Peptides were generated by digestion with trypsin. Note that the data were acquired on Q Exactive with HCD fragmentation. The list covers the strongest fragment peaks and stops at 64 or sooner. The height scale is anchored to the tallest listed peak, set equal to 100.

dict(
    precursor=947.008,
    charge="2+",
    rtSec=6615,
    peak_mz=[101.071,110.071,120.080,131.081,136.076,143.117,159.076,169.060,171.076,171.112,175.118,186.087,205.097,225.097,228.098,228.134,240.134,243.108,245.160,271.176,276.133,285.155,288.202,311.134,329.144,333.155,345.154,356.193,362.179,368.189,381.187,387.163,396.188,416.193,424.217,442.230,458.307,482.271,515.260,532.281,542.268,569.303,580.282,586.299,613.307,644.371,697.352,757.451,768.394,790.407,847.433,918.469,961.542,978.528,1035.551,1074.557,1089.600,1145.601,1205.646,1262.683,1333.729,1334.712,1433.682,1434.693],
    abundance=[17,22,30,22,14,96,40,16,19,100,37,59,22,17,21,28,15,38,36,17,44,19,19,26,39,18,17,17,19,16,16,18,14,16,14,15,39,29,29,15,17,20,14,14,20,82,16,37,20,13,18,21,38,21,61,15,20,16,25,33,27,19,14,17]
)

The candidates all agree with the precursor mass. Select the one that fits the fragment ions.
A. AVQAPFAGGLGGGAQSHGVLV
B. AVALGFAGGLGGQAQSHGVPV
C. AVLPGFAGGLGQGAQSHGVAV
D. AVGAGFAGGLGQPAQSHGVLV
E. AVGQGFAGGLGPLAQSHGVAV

(E)
Matches among the b and y ions: 1 for A, 2 for B, 5 for C, 6 for D and 12 for E.

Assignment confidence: very strong
Marked peaks:
482.271: y(5)
569.303: y(6)
697.352: y(7)
768.394: y(8)
978.528: y(10)
1035.551: y(11)
1205.646: y(13)
1262.683: y(14)
1333.729: y(15)
171.112: b(2)
228.134: b(3)
356.193: b(4)
396.188: b(5)-NH3
542.268: b(6)-H2O
613.307: b(7)-H2O
143.117: a(2)
186.087: internal AGG
243.108: internal GQG
276.133: internal GFA
285.155: internal VGQ
333.155: internal QGF
381.187: internal SHGV
101.071: immonium Q
110.071: immonium H
120.080: immonium F